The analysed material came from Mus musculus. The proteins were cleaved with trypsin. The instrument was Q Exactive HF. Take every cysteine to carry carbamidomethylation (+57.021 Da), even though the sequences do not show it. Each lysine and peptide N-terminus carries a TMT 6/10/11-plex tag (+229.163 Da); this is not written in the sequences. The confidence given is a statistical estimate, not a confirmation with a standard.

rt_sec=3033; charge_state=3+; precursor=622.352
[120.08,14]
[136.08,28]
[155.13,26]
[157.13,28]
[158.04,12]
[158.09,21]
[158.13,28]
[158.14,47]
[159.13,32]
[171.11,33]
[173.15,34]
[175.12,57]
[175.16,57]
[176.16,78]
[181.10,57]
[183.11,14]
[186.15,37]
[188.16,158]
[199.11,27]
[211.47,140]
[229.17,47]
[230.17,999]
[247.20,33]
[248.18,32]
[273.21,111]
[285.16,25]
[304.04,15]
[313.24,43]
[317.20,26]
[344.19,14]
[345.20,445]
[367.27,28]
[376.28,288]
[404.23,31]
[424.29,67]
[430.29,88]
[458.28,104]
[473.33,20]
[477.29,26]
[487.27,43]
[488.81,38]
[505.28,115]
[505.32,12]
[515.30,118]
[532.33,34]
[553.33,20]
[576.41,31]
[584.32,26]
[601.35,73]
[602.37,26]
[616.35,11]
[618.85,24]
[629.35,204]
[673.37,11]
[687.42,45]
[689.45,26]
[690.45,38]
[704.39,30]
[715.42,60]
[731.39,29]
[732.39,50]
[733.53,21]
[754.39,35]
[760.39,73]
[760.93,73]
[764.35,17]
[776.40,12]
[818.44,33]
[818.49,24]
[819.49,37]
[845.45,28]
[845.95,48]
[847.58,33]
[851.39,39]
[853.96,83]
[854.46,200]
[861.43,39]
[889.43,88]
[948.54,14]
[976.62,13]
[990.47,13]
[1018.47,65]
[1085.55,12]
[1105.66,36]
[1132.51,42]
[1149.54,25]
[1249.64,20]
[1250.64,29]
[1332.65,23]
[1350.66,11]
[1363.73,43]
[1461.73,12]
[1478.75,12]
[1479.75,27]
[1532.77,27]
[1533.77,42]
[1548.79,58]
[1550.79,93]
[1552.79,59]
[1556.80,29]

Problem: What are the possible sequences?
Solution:
1) DLGNMEENKK (prob. 0.99)

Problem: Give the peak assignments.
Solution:
  230.17 tag ion
  285.16 LGN internal
  317.20 a1
  345.20 b1
  367.27 y2²⁺
  376.28 y1
  424.29 y3²⁺
  430.29 a2
  458.28 b2
  488.81 y4²⁺
  515.30 b3
  553.33 y5²⁺
  601.35 a4
  616.35 parent-H2O³⁺
  618.85 y6²⁺
  629.35 b4
  704.39 y8²⁺
  732.39 a5
  733.53 y2
  760.39 b5
  760.93 y9²⁺
  847.58 y3
  861.43 a6
  889.43 b6
  976.62 y4
  990.47 a7
  1018.47 b7
  1105.66 y5
  1132.51 b8

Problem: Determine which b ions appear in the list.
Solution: b1, b2, b3, b4, b5, b6, b7 and b8.

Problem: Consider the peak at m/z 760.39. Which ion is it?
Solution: Peak at m/z 760.39, assigned b5: the first 5 residues (DLGNM), charge 1+.